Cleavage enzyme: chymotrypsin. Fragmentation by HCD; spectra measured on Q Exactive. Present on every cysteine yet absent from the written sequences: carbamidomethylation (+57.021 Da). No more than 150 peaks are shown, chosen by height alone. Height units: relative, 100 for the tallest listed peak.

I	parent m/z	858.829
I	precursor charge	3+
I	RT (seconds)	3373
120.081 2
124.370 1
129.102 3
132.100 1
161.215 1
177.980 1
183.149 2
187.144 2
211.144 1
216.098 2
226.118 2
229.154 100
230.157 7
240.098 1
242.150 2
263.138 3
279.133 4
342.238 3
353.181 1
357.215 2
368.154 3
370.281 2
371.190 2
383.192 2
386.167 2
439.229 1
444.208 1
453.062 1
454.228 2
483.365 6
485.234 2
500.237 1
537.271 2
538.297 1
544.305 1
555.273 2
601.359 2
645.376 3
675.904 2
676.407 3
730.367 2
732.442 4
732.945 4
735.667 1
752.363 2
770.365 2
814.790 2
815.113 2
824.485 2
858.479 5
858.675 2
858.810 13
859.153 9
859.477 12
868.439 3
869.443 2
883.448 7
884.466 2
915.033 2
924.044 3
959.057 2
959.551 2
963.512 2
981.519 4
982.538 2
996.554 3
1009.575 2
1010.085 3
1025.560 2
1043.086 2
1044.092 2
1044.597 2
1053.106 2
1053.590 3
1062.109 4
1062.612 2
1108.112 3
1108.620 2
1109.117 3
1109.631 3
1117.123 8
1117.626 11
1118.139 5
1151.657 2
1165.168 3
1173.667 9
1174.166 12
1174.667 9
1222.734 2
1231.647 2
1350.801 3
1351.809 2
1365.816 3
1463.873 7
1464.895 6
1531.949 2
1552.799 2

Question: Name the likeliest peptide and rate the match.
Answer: KKIIPTLEEGLQLPSPTATSQLPL
Reliability: 99%
Other possibilities: none in contention

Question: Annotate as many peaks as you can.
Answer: 132.100 y1, 229.154 y2, 342.238 y3, 129.102 b2^2, 370.281 b3, 483.365 b4, 1222.734 b11, 1350.801 b12, 675.904 b12^2, 1463.873 b13, 732.442 b13^2, 824.485 b15^2, 959.057 b18^2, 1009.575 b19^2, 1053.106 b20^2, 1117.123 b21^2, 1173.667 b22^2, 211.144 y2-H2O, 915.033 b17-NH3^2, 1044.092 b20-H2O^2, 1108.112 b21-H2O^2, 216.098 internal-SQ, 242.150 internal-LQ, 371.190 internal-PTAT, 383.192 internal-PSPT, 454.228 internal-PSPTA, 555.273 internal-PSPTAT, 230.157 y2 13C, 732.945 b13^2 13C, 959.551 b18^2 13C, 1010.085 b19^2 13C, 1044.597 b20-H2O^2 13C, 1108.620 b21-H2O^2 13C, 1109.117 b21-H2O^2 13C2, 1117.626 b21^2 13C, 1174.166 b22^2 13C, 1174.667 b22^2 13C2, 1351.809 b12 13C